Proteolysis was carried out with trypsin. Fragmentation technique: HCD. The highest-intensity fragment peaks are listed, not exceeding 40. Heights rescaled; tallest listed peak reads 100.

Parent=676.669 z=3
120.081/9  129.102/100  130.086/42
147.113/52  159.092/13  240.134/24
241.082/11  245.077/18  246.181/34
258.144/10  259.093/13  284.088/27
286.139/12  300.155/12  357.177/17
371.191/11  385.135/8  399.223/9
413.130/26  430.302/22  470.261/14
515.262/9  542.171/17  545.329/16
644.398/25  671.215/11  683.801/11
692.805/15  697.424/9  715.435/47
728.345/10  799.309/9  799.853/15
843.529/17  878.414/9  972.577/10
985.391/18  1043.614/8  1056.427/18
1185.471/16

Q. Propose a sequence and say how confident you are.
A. {"(pyro)-QGDEEEKWAEKAVDALVK": "secure"}

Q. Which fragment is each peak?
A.
* 147.11 = y1
* 246.18 = y2
* 430.30 = y4
* 545.33 = y5
* 644.40 = y6
* 715.44 = y7
* 843.53 = y8
* 972.58 = y9
* 1043.61 = y10
* 284.09 = b3
* 413.13 = b4
* 542.17 = b5
* 671.22 = b6
* 799.31 = b7
* 985.39 = b8
* 1056.43 = b9
* 1185.47 = b10
* 692.81 = b12^2
* 799.85 = b14^2
* 129.10 = y1-18
* 130.09 = y1-17
* 697.42 = y7-18
* 683.80 = b12-18^2
* 385.14 = a4
* 240.13 = internal EK-18
* 241.08 = internal EE-18
* 245.08 = internal DE
* 258.14 = internal EK
* 259.09 = internal EE
* 286.14 = internal AVD
* 300.16 = internal DAL
* 357.18 = internal AVDA
* 399.22 = internal VDAL
* 515.26 = internal EKWA
* 159.09 = immonium W

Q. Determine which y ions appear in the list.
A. y1, y2, y4, y5, y6, y7, y8, y9 and y10.

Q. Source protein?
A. Mothers against decapentaplegic homolog 5 (SMAD5, Q99717), residues 23 to 40 (not unique: other genes encoding it, 1).

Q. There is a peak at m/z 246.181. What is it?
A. Peak at m/z 246.181, assigned y2: the last 2 residues (VK), charge 1+.